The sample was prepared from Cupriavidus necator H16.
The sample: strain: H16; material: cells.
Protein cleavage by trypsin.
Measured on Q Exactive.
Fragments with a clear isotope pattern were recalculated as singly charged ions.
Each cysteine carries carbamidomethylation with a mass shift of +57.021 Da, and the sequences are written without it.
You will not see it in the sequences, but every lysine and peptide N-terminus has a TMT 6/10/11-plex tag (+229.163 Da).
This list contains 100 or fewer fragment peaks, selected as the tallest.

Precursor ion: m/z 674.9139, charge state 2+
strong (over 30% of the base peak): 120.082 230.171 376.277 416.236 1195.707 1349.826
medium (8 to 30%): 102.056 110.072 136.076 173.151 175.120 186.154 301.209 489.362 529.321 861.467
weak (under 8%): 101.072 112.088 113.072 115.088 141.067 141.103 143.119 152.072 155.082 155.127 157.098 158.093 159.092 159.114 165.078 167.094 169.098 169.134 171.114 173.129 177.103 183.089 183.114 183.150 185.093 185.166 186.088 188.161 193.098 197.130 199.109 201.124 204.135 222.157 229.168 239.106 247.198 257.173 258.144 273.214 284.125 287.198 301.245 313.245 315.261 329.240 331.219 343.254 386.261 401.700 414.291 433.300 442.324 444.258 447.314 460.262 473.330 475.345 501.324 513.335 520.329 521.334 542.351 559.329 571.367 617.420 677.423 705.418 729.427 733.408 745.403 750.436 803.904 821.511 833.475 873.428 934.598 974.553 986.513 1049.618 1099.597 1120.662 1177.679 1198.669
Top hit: TEVLGLMK [strong, 90%]
Bond coverage: 6 of 7
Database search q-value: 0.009
Fragment ions: {"230.17": "cleaved tag", "376.28": "y1", "102.06": "imm(E)", "460.26": "b2", "559.33": "b3", "677.42": "y4", "331.22": "b1", "729.43": "b5"}